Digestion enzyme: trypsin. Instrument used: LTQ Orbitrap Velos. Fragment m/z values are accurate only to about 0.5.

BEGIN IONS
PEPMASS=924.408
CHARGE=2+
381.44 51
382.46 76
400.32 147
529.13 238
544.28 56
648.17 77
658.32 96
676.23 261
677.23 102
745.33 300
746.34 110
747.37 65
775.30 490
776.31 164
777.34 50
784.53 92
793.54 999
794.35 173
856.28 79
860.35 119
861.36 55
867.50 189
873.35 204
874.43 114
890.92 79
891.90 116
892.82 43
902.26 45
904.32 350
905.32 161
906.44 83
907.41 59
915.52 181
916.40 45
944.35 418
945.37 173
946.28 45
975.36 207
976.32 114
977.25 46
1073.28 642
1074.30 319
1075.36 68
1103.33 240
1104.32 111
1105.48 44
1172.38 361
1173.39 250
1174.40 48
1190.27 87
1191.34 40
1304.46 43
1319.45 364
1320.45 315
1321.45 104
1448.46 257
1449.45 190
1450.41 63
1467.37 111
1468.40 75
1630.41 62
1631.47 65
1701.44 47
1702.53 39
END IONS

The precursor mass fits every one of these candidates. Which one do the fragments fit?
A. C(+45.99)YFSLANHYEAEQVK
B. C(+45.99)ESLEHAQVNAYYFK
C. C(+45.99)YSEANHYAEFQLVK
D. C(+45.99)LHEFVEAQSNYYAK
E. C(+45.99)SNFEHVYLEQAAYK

(D)
Compare the matched b and y ions: 1 for A, 6 for B, 6 for C, 23 for D and 4 for E.

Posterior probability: 99%
Ions assigned: b4 at 529.13; y4 at 544.28; a5 at 648.17; y5 at 658.32; b5 at 676.23; b5 M+1 at 677.23; y6 at 745.33; y6 M+1 at 746.34; b6 at 775.30; b6 M+1 at 776.31; y13-H2O++ at 784.53; y13++ at 793.54; y7-NH3 at 856.28; y7 at 873.35; y7 M+1 at 874.43; b7 at 904.32; b7 M+1 at 905.32; p-H2O++ at 915.52; y8 at 944.35; y8 M+1 at 945.37; b8 at 975.36; b8 M+1 at 976.32; y9 at 1073.28; y9 M+1 at 1074.30; b9 at 1103.33; b9 M+1 at 1104.32; y10 or b10-H2O at 1172.38; b11 at 1304.46; y11 at 1319.45; y11 M+1 at 1320.45; y12 at 1448.46; y12 M+1 at 1449.45